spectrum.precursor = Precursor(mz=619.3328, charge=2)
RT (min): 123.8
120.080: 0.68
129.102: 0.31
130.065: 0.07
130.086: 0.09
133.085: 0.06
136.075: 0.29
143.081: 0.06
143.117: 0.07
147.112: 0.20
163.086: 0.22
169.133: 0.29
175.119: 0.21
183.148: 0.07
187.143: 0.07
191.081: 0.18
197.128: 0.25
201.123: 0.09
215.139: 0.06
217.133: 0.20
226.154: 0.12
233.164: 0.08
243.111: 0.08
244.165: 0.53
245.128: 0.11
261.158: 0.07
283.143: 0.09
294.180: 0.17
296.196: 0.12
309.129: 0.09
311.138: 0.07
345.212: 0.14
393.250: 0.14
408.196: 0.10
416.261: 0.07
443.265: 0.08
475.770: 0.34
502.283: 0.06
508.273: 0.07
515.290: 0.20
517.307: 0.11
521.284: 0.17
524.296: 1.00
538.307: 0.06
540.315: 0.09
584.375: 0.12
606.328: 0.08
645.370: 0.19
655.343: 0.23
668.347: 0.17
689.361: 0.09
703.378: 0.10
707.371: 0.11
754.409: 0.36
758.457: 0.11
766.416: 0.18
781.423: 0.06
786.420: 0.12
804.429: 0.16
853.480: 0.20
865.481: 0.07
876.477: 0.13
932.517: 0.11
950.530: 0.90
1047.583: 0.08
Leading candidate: [Carbamyl]-FPPVVFYTPK (99%)
Modifications: carbamylation on the N-terminus | Chemical formula: C63H88N12O14 | Theoretical neutral mass: 1236.6543 Da | Precursor error: -2.6 ppm | Matched intensity: 70% | Backbone bonds with an ion: 9 of 9 | Source protein: Pre-mRNA-processing-splicing factor 8 (PRPF8, Q6P2Q9) | Stretches of unproven order: none
Annotation:
147.112: y(1) +K
244.165: y(2) +P
345.212: y(3) +T
508.273: y(4) +Y
655.343: y(5) +F
754.409: y(6) +V
853.480: y(7) +V
950.530: y(8) +P
475.770: y(8)++
1047.583: y(9) +P
524.296: y(9)++
191.081: b(1) +[Carbamyl]-F
129.102: y(1)-H2O
130.086: y(1)-NH3
226.154: y(2)-H2O
932.517: y(8)-H2O
515.290: y(9)-H2O++
163.086: a(1)
169.133: internal PV-CO
197.128: internal PV
283.143: internal FY-CO
294.180: internal PPV
296.196: internal PVV
311.138: internal FY
393.250: internal PPVV
443.265: internal PVVF
540.315: internal PPVVF
606.328: internal PVVFY
703.378: internal PPVVFY
707.371: internal PVVFYT
120.080: immonium F
136.075: immonium Y

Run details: Sample origin: Homo sapiens. Proteins were proteolysed with trypsin. How were the ions fragmented? By HCD.